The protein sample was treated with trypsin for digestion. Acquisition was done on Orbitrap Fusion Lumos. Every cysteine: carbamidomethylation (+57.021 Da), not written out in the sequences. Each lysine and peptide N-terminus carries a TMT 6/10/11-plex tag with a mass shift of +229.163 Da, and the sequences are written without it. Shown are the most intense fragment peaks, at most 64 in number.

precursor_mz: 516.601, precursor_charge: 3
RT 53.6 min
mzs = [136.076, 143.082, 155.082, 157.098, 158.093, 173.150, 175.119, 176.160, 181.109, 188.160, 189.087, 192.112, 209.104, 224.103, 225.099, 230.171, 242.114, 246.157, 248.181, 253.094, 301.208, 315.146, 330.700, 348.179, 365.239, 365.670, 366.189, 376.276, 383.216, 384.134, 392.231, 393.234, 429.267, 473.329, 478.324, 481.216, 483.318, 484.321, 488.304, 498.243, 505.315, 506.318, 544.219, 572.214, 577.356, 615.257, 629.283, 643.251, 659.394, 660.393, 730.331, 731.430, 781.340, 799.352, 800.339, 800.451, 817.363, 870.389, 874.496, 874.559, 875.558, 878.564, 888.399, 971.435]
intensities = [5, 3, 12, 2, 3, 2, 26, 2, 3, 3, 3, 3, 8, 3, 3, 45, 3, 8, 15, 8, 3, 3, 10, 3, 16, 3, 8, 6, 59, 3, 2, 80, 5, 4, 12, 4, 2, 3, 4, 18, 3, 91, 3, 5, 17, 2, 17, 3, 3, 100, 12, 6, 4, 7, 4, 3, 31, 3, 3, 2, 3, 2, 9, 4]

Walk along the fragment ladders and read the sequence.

A neutral mass of 1546.781 Da follows from the precursor at m/z 516.601 with charge 3+.

y-ion series, C-terminus onward, starting at 19.018 (water plus a proton):
y1 175.119: +156.101 = R
y2 246.157: +71.038 = A
y3 383.216: +137.059 = H
y4 498.243: +115.027 = D
y5 629.283: +131.040 = M
y6 730.331: +101.048 = T
y7 817.363: +87.032 = S
y8 888.399: +71.036 = A
y9 971.435: +83.036 = T(-18.01)
The last y ion falls 576.35 short of MH+, which corresponds to an unresolved gap

Stepping through the b ions from the N-terminus, beginning from a proton (1.007):
b1 393.234: +392.227 = Y with the terminal +229.16
b2 506.318: +113.084 = L/I
b3 577.356: +71.038 = A
b4 660.393: +83.037 = T(-18.01)
b5 731.430: +71.037 = A

The match is YLAT(-18.01)ASTMDHAR (calculated mass 1546.777 Da). The steps do not tell L from I, so the letters chosen there are not shown by the ladders.

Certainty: fairly high
Fragment annotation: 136.076 -> imm Y; 155.082 -> int. AT(-18.01); 158.093 -> y1-NH3; 175.119 -> y1; 181.109 -> int. HA-CO; 189.087 -> int. ST; 192.112 -> y3++; 209.104 -> int. HA; 224.103 -> int. T(-18.01)AS-H2O; 225.099 -> int. DH-CO; 230.171 -> whole tag; 242.114 -> int. T(-18.01)AS; 246.157 -> y2; 253.094 -> int. DH; 315.146 -> y5++; 365.239 -> a1; 365.670 -> y6++; 366.189 -> y3-NH3; 383.216 -> y3; 384.134 -> int. MDH; 393.234 -> b1; 478.324 -> a2; 481.216 -> y4-NH3; 488.304 -> b2-H2O; 498.243 -> y4; 506.318 -> b2; 577.356 -> b3; 629.283 -> y5; 660.393 -> b4; 730.331 -> y6; 731.430 -> b5; 799.352 -> y7-H2O; 800.339 -> y7-NH3; 800.451 -> b6-H2O; 817.363 -> y7; 870.389 -> y8-H2O; 888.399 -> y8; 971.435 -> y9